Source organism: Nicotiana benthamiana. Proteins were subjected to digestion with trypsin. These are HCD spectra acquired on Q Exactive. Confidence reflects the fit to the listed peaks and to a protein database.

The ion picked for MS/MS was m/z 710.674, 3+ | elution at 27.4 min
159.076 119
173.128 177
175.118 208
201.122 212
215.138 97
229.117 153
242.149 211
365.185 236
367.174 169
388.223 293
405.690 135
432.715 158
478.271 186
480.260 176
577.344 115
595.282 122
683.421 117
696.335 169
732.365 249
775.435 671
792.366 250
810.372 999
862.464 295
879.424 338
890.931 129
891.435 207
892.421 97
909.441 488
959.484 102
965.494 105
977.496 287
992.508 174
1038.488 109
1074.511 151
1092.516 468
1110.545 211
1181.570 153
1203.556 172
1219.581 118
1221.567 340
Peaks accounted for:
- 365.185: y3
- 478.271: y4
- 577.344: y5
- 775.435: y7
- 388.223: y7++
- 862.464: y8
- 977.496: y9
- 1092.516: y10
- 1221.567: y11
- 159.076: b2
- 367.174: b4
- 480.260: b5
- 595.282: b6
- 696.335: b7
- 810.372: b8
- 405.690: b8++
- 909.441: b9
- 1038.488: b10
- 959.484: y9-H2O
- 1074.511: y10-H2O
- 1203.556: y11-H2O
- 792.366: b8-H2O
- 891.435: b9-H2O
- 892.421: b9-NH3
- 173.128: int TV-CO
- 201.122: int TV
- 229.117: int ID
Call: SAAHIDTNVEDDSPTVLSMK - high, 99%
PTMs: none; Formula: C88H144N24O35S; Share of listed intensity explained: 75%; Backbone bonds with an ion: 14 of 19; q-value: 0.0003